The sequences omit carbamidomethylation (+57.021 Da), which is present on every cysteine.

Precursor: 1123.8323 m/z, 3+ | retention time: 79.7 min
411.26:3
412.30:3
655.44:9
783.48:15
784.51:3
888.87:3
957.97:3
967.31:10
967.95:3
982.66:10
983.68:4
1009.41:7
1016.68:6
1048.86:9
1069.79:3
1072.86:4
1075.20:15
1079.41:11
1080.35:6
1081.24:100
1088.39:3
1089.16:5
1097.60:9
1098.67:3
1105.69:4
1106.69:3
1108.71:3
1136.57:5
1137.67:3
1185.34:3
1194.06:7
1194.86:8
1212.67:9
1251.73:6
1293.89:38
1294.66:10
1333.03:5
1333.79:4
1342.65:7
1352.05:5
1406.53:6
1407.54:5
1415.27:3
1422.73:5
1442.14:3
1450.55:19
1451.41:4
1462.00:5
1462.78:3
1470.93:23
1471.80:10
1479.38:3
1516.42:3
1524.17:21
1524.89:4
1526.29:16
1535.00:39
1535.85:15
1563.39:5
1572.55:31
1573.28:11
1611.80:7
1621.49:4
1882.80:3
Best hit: KPPFPTDGYGYEYN[+0.9840]QRQDDDNYFEQPGK
P(correct): 0.40
Other candidates: KPPFPTDGYGYEYNQ[+0.9840]RQDDDNYFEQPGK (0.40); KPPFPTDGYGYEYNQRQ[+0.9840]DDDNYFEQPGK (0.10)
Positional isomers that this scan does not fully resolve.
Precursor neutral mass: 3368.475 Da
Peak assignments (first sequence): 1081.24 -> y27³⁺, 1535.00 -> b25²⁺, 1293.89 -> y21²⁺, 1572.55 -> y26²⁺, 1470.93 -> b24²⁺, 1524.17 -> y25²⁺, 1450.55 -> y24²⁺, 1526.29 -> b25-H2O²⁺, 1075.20 -> b27³⁺ or y27-H2O³⁺, 783.48 -> b7, 1079.41 -> b18²⁺ or y9-H2O, 982.66 -> y8, 1097.60 -> y9, 1212.67 -> y10, 1048.86 -> y26³⁺, 1194.86 -> b20²⁺, 1342.65 -> y22-H2O²⁺, 1009.41 -> y16²⁺, 1611.80 -> y13, 1251.73 -> b21²⁺, 1016.68 -> y25³⁺, 1621.49 -> y27²⁺, 983.68 -> y8 13C, 784.51 -> b7 13C, 957.97 -> b16²⁺, 1098.67 -> y9 13C, 411.26 -> y4-H2O

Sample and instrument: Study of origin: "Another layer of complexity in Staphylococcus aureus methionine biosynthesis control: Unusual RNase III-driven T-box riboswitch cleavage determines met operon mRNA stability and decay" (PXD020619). Taxonomy: Staphylococcus aureus subsp. aureus str. Newman. Recorded for this sample: strain: Newman; material: cells; medium: chemically defined medium without methionine; treatment: methionine addition after methionine deprivation; dose: 10 mM methionine; time: 60 min after methionine addition; method: Orbitrap Elite, label-free. Protease used: trypsin. The peptide ions were fragmented by CID. MS2 resolution: low (0.5 m/z tolerance).